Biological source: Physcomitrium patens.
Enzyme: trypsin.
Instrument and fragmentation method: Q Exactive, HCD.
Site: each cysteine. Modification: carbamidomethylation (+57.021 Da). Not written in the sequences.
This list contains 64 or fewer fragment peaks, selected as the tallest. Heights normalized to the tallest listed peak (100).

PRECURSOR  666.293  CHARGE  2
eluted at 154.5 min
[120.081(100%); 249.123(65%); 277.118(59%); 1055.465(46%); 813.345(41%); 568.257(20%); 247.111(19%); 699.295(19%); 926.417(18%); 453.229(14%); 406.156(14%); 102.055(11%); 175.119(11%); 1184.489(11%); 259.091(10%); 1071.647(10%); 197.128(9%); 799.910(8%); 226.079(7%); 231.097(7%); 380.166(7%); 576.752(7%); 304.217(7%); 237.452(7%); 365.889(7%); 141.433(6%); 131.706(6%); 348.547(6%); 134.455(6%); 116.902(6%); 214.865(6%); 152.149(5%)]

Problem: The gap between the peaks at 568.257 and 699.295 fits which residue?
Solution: Between the peaks lies a gap of 131.038, matching methionine (M), for which the residue mass is 131.040.

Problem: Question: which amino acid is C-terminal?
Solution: R (arginine).

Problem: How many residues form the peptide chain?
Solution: 10 amino acid residues.

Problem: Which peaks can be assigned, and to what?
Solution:
m/z 175.119: y1 +R
m/z 453.229: y3 +MF
m/z 568.257: y4 +D
m/z 699.295: y5 +M
m/z 813.345: y6 +N
m/z 926.417: y7 +L
m/z 1055.465: y8 +E
m/z 1184.489: y9 +E
m/z 277.118: b2 +FE
m/z 406.156: b3 +E
m/z 249.123: a2
m/z 231.097: internal EE-CO
m/z 259.091: internal EE
m/z 102.055: imm(E)
m/z 120.081: imm(F)

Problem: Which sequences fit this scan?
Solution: FEELNMDMFR, probability 0.99

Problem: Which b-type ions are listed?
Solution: b2 and b3.

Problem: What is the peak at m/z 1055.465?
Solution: The peak at m/z 1055.465 is the ion y8, which here means the last 8 residues (ELNMDMFR), charge 1+.